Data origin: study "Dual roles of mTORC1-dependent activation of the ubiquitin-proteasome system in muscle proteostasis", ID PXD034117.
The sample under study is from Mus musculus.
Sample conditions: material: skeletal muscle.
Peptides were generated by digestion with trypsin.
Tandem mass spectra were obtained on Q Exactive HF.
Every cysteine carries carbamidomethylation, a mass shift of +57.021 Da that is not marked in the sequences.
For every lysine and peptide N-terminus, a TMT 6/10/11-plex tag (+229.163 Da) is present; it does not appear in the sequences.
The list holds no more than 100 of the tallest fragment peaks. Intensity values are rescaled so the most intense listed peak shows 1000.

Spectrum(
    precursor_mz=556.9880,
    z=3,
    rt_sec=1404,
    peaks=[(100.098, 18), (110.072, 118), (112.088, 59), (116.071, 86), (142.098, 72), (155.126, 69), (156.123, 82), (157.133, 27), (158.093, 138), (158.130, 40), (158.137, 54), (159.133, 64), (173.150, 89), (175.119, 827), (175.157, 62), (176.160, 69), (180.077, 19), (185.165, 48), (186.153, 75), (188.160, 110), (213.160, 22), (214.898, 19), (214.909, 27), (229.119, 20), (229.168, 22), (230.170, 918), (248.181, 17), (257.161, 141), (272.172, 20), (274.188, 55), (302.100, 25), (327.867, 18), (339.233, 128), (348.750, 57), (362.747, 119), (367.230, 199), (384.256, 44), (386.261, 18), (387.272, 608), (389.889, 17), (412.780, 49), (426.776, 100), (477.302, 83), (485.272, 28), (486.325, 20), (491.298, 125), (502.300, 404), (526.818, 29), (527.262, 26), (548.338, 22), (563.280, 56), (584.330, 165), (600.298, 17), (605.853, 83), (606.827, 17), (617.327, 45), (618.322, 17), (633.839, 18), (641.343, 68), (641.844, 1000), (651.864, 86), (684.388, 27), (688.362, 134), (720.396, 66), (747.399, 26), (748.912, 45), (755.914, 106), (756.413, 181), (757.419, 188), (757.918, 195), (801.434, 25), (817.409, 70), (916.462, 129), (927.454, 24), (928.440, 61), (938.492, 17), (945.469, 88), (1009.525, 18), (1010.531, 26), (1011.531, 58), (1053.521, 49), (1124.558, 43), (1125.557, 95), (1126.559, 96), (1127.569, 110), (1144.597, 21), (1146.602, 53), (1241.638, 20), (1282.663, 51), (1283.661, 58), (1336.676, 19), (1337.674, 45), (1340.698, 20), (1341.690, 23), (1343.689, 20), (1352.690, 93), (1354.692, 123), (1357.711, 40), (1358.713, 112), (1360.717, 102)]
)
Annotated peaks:
  175.119 y1
  274.188 y2
  387.272 y3
  502.300 y4
  617.327 y5
  688.362 y6
  817.409 y7
  945.469 y8
  651.864 y9 2+
  367.230 b1
  362.747 b2 2+
  426.776 b3 2+
  491.298 b4 2+
  526.818 b5 2+
  584.330 b6 2+
  641.844 b7 2+
  158.093 y1-NH3
  257.161 y2-NH3
  485.272 y4-NH3
  600.298 y5-NH3
  927.454 y8-H2O
  928.440 y8-NH3
  339.233 a1
  185.165 internal IV-CO
  213.160 internal IV
  229.119 internal DI
  302.100 internal ADD
  486.325 internal KQ
  110.072 imm. H
  112.088 imm. R-NH3
  230.170 whole tag
Peptide: HKQEADDIVR
Confidence: 0.99
Also possible: none close
Error: +3.7 ppm
Bonds covered: 9 of 9
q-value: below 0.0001
Source protein: Laminin subunit gamma-1 (Lamc1, P02468)
Protein positions: 1188-1197
Observed mass: 1667.942 Da
Order not shown by the fragments: none